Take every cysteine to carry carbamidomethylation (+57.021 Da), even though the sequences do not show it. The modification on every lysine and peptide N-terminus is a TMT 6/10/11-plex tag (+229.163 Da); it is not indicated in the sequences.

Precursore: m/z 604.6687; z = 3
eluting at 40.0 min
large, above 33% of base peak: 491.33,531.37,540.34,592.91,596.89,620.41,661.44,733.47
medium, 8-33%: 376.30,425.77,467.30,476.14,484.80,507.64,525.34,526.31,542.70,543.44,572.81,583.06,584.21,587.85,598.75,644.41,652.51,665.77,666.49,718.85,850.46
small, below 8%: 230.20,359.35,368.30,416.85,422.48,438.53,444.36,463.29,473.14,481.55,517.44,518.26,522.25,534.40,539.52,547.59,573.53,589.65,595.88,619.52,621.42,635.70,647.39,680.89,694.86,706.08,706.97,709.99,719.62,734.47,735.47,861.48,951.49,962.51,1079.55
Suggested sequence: GHTPLDTQLEDK
P(correct): 0.99
PTMs: only the fixed ones | Monoisotopic mass: 1810.9831 Da | Precursor error: +0.7 ppm | Explained intensity: 70% | Protein match: Centriolin (CNTRL, Q7Z7A1) | Residues: 431-442 | Neutral mass: 1810.984 Da | Order not shown by the fragments: G1-H2
Interpreted peaks:
y_1	376.30
y_2	491.33
y_3	620.41
y_4	733.47
y_5	861.48
y_6	962.51
y_7^2+	539.52
y_8^2+	595.88
y_9^2+	644.41
y_10^2+	694.86
b_3	525.34
b_5^2+	368.30
b_6	850.46
b_6^2+	425.77
b_7	951.49
b_7^2+	476.14
b_8	1079.55
b_8^2+	540.34
b_9^2+	596.89
b_10^2+	661.44
b_11^2+	718.85
b_7-H2O^2+	467.30
b_8-H2O^2+	531.37
b_10-H2O^2+	652.51
p-H2O^3+	598.75
y_3 isotope	621.42
y_4 isotope	734.47

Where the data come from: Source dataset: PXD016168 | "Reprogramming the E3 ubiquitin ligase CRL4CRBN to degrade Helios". Derived from Homo sapiens. Recorded for this sample: run type: fraction series; strain: Jurkat; material: cells; health: T-cell acute lymphoblastic leukemia cell line; time: 4 hours; tmt channels: vehicle (DMSO) x3, ALV1 1 µM, ALV2 1 µM; fraction: 3. Digestion protease: trypsin. Peptides were fragmented with CID and the spectra were recorded on Orbitrap Fusion Lumos. Fragment masses are of low resolution, good to about 0.5 m/z.